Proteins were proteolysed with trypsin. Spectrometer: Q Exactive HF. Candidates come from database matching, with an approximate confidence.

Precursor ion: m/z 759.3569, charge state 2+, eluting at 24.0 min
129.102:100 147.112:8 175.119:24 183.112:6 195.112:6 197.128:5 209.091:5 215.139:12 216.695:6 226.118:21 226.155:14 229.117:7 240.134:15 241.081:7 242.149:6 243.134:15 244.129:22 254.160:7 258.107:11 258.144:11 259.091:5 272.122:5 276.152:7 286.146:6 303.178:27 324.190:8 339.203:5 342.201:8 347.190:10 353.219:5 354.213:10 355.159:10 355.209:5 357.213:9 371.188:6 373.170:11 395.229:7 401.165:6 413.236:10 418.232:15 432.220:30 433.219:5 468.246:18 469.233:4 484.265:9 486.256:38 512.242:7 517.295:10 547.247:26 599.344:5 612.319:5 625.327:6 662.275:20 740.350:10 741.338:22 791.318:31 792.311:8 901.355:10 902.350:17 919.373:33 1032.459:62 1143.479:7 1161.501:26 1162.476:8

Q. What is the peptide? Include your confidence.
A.
#1 IDKELQEDDEQR (0.99)

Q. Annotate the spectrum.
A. 175.119 [y1], 215.139 [int. EL-CO], 229.117 [b2], 240.134 [int. KE-H2O], 242.149 [int. LQ], 243.134 [int. EL], 244.129 [int. DK], 258.107 [int. QE], 258.144 [int. KE], 303.178 [y2], 339.203 [b3-H2O], 355.159 [int. DKE-H2O], 357.213 [b3], 373.170 [int. DKE], 432.220 [y3], 468.246 [b4-H2O], 469.233 [b4-NH3], 486.256 [b4], 547.247 [y4], 599.344 [b5], 662.275 [y5], 791.318 [y6], 902.350 [y7-NH3], 919.373 [y7], 1032.459 [y8], 1161.501 [y9]

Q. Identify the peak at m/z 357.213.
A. The signal at m/z 357.213 is annotated b3: the first 3 residues (IDK), charge 1+.

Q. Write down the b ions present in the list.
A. b2, b3, b4 and b5.

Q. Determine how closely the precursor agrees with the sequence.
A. That is an error of -0.8 ppm, since the calculated m/z is 759.3575.

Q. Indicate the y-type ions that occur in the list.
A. y1, y2, y3, y4, y5, y6, y7, y8 and y9.